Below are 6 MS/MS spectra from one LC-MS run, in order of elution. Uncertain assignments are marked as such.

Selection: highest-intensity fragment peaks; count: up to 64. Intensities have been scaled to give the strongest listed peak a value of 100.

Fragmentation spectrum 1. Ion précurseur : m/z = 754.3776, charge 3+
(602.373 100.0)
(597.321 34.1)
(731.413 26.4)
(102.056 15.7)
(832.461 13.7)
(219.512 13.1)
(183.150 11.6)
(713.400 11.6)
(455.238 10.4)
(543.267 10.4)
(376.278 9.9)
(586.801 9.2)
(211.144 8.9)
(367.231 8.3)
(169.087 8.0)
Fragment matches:
y1 +K(+229.16): 376.278
y3 +PE: 602.373
y4 +E: 731.413
y5 +T: 832.461
b1 +(+229.16)-H: 367.231
b3 +TE: 597.321
y4-18: 713.400
int PL-28: 183.150
int PL: 211.144
immonium E: 102.056
Rank 1: (+229.16)-HTEPNETT(+79.97)PLTEPEK(+229.16)
Confidence in the match: fair
Runners-up: (+229.16)-HTEPNET(+79.97)TPLTEPEK(+229.16) (speculative)

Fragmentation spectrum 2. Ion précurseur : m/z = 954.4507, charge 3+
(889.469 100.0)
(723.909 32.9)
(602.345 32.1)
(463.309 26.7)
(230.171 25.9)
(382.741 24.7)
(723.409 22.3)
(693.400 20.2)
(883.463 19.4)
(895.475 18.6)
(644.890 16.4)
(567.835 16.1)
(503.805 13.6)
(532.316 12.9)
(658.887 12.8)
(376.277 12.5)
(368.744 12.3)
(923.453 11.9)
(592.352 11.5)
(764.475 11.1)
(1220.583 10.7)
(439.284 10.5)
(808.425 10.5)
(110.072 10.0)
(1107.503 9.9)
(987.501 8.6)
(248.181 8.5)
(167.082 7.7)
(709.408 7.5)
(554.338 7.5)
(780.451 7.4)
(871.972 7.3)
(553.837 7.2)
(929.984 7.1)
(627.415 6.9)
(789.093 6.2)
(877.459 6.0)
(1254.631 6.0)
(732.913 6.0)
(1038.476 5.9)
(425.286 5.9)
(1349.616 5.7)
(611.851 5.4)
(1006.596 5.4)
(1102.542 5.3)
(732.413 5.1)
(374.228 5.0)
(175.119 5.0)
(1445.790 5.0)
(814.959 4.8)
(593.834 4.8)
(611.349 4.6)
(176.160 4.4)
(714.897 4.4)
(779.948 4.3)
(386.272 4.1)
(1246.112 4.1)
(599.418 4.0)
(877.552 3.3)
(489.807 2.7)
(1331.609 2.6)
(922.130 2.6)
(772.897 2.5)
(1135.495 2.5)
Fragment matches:
y1 +K(+229.16): 376.277
y2 +S: 463.309
y3 +E: 592.352
y4 +T: 693.400
y5 +D: 808.425
y6 +D: 923.453
y7 +D: 1038.476
b1 +(+229.16)-R: 386.272
b3 +QL: 627.415
b4 +H: 764.475
b4^2: 382.741
b5 +I: 877.552
b5^2: 439.284
b6 +E: 1006.596
b6^2: 503.805
b7^2 +G: 532.316
b8^2 +A: 567.835
b17^2: 1135.495
y8-98: 1107.503
y9-98: 1220.583
b4-17^2: 374.228
b9-98^2: 602.345
b10-98^2: 658.887
b11-98^2: 723.409
b12-98^2: 779.948
a3: 599.418
immonium H: 110.072
cleaved tag: 230.171
b11-98^2 13C: 723.909
b12-98^2 13C: 780.451
Rank 1: (+229.16)-RQLHIEGAS(+79.97)LELS(+79.97)DDDTESK(+229.16)
Confidence in the match: firm
Runners-up: none
Matched intensity: 54%
Cleavages seen: 14 of 19
Residues whose order the peaks leave open: Q2-L3, S9-S13

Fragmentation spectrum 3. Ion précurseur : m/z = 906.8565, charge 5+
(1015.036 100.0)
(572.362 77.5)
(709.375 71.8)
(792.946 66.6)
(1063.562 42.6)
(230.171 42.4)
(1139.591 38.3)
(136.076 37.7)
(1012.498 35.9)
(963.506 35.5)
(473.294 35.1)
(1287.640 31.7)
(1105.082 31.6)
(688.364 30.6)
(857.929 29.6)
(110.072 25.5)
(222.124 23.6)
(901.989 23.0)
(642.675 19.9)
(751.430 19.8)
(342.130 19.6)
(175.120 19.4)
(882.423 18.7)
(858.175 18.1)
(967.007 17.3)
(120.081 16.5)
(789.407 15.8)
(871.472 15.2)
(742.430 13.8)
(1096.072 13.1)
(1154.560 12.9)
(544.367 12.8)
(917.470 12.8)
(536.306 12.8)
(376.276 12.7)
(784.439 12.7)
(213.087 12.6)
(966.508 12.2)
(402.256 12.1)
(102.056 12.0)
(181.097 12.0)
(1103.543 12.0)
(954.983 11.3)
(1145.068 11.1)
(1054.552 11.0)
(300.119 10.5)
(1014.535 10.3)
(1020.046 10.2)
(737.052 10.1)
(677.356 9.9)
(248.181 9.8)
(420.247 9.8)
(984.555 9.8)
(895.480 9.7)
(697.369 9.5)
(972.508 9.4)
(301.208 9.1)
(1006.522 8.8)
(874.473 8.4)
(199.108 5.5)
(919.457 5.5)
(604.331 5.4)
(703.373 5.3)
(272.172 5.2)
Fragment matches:
y1 +R: 175.120
y6: 688.364
y7 +T: 789.407
y8 +Q: 917.470
y11 +PC(+57.02)L: 1287.640
y14^2 +GTK(+229.16): 901.989
y15^2 +E: 966.508
y16^2 +P: 1015.036
y17^2 +P: 1063.562
y17^3: 709.375
b1 +(+229.16)-A: 301.208
b2 +T: 402.256
b3 +A: 473.294
b4 +V: 572.362
b6 +PD: 784.439
b7 +S: 871.472
b8 +L: 984.555
b10^2 +C(+57.02)K(+229.16): 751.430
b13^2 +T(+79.97)PE: 954.983
b14^2 +D: 1012.498
y16-17^2: 1006.522
y17-18^2: 1054.552
y18-98^2: 1105.082
y18-18^2: 1145.068
b10-18^2: 742.430
b11-98^2: 792.946
b14-98^2: 963.506
b15-98^2: 1020.046
b16-18^2: 1103.543
a4: 544.367
int TP-18: 181.097
int TP: 199.108
int PD: 213.087
int PDS: 300.119
int PED: 342.130
immonium E: 102.056
cleaved tag: 230.171
y15^2 13C: 967.007
Rank 1: (+229.16)-ATAVPDSLC(+57.02)K(+229.16)T(+79.97)PEDIST(+79.97)PPEGTK(+229.16)PC(+57.02)LQTPVTSER
Confidence in the match: good
Runners-up: (+229.16)-ATAVPDSLC(+57.02)K(+229.16)T(+79.97)PEDIS(+79.97)TPPEGTK(+229.16)PC(+57.02)LQTPVTSER (speculative)
Matched intensity: 71%
Cleavages seen: 19 of 33
Residues whose order the peaks leave open: P5-D6, C9-K10, T11-E13, I15-T17, G21-K23, P24-L26, P29-E33

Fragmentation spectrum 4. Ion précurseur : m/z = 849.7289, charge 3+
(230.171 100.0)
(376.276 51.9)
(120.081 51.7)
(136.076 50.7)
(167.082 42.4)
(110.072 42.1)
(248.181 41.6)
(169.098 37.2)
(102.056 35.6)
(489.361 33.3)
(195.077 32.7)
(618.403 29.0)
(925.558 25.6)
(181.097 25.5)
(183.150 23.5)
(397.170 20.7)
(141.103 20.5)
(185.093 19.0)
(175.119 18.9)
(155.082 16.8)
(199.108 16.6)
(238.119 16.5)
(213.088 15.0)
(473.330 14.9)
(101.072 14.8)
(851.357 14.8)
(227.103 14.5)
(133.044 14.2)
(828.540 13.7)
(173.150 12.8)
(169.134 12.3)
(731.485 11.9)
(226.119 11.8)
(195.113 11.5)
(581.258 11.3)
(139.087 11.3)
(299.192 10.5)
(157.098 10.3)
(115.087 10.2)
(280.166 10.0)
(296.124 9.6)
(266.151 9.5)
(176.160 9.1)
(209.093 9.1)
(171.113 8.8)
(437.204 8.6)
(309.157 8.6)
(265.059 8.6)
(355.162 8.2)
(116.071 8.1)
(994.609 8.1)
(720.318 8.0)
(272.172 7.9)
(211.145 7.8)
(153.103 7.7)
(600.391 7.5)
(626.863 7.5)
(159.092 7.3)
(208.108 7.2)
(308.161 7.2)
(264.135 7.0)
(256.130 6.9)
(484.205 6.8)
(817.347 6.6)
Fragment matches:
y1 +K(+229.16): 376.276
y2 +L: 489.361
y3 +E: 618.403
y4 +L: 731.485
y5 +P: 828.540
b1 +(+229.16)-S(+79.97): 397.170
b4 +PPE: 720.318
b5 +M: 851.357
y3-18: 600.391
y7-98: 994.609
immonium E: 102.056
immonium C(cam): 133.044
cleaved tag: 230.171
Rank 1: (+229.16)-S(+79.97)PPEMLESDC(+57.02)PS(+79.97)PLELK(+229.16)
Confidence in the match: fair
Runners-up: (+229.16)-S(+79.97)PPEMLES(+79.97)DC(+57.02)PSPLELK(+229.16) (speculative)

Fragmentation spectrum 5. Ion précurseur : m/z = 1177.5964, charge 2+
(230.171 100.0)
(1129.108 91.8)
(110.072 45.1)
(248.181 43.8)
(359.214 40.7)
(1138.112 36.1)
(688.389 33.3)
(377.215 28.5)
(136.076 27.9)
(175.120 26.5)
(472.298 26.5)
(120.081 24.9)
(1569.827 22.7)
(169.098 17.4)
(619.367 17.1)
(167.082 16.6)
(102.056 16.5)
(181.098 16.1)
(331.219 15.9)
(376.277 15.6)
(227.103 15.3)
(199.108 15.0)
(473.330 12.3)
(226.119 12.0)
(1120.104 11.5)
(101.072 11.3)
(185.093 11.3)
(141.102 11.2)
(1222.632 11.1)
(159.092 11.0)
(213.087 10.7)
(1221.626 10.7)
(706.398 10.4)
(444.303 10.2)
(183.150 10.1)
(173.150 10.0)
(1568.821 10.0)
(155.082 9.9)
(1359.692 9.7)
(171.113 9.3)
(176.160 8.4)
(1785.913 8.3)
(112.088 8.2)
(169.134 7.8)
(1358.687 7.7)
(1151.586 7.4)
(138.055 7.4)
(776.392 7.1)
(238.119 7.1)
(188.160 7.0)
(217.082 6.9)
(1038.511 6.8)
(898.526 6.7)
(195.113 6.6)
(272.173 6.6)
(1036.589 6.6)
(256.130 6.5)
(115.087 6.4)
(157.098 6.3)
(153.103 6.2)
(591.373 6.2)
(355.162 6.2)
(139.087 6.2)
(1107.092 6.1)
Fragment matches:
y1 +R: 175.120
y3 +TT: 377.215
y8: 776.392
y12: 1221.626
y13 +H: 1358.687
y15 +PL: 1568.821
b1 +(+229.16)-E: 359.214
b2 +L: 472.298
b3 +F: 619.367
b4-98: 688.389
b6-98: 898.526
a1: 331.219
a2: 444.303
a3: 591.373
immonium E: 102.056
immonium H: 110.072
immonium R-17: 112.088
immonium F: 120.081
cleaved tag: 230.171
y12 13C: 1222.632
y13 13C: 1359.692
Rank 1: (+229.16)-ELFS(+79.97)PLHALNFGIGGDTTR
Confidence in the match: firm
Runners-up: none
Matched intensity: 44%
Cleavages seen: 9 of 18
Residues whose order the peaks leave open: P5-L6, A8-F11, G12-D16

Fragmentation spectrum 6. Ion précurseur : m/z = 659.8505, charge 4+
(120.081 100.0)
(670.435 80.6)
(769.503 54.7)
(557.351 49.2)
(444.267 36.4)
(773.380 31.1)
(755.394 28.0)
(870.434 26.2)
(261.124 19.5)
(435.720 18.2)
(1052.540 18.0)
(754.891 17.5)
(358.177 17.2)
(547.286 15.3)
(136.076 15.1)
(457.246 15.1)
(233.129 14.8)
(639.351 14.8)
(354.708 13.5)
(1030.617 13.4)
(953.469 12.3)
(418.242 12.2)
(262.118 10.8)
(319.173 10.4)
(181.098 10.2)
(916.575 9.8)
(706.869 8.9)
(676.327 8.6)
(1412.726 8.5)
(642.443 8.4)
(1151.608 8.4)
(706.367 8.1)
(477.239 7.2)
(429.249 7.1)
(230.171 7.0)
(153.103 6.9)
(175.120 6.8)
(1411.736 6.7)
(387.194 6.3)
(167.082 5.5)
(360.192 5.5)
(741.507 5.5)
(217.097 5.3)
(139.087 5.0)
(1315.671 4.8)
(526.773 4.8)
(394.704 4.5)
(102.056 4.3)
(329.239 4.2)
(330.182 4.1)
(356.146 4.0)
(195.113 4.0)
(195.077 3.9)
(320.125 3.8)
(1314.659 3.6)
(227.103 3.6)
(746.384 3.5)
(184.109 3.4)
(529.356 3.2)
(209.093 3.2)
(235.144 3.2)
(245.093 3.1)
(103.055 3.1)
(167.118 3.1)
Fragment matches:
y1 +R: 175.120
y3 +GS: 319.173
y4 +V: 418.242
y5 +E: 547.286
y6 +E: 676.327
y7 +P: 773.380
y7^2: 387.194
y8 +P: 870.434
y8^2: 435.720
b1 +(+229.16)-V: 329.239
b2 +D: 444.267
b3 +L: 557.351
b4 +L: 670.435
b5 +V: 769.503
b6 +F: 916.575
b7 +N: 1030.617
y9-98: 953.469
y9-98^2: 477.239
y10-98: 1052.540
y10-98^2: 526.773
y11-98: 1151.608
y13-98: 1411.736
y13-98^2: 706.367
y14-98^2: 754.891
a3: 529.356
a4: 642.443
a5: 741.507
int PP-28: 167.118
int PP: 195.113
int PE-18: 209.093
int PE: 227.103
int PY-28: 233.129
int PY: 261.124
int FN: 262.118
int PEE: 356.146
int PPY: 358.177
int PYV: 360.192
int PPYV: 457.246
immonium E: 102.056
immonium F: 120.081
immonium Y: 136.076
cleaved tag: 230.171
y13-98^2 13C: 706.869
y14-98^2 13C: 755.394
Rank 1: (+229.16)-VDLLVFNPPYVVT(+79.97)PPEEVGSR
Confidence in the match: firm
Runners-up: none
Matched intensity: 86%
Cleavages seen: 14 of 20
Residues whose order the peaks leave open: P8-T13, G19-S20

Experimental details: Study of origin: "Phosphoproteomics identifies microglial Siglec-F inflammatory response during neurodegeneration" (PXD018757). Organism of origin: Mus musculus. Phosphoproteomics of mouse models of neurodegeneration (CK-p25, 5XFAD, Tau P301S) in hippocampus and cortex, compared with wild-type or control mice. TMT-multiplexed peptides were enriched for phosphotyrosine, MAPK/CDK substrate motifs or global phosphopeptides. Recorded for this sample: method: TMT labelled, phosphopeptide enrichment, LC-MS/MS. The protein sample was treated with trypsin for digestion. Precursor fragmentation: HCD.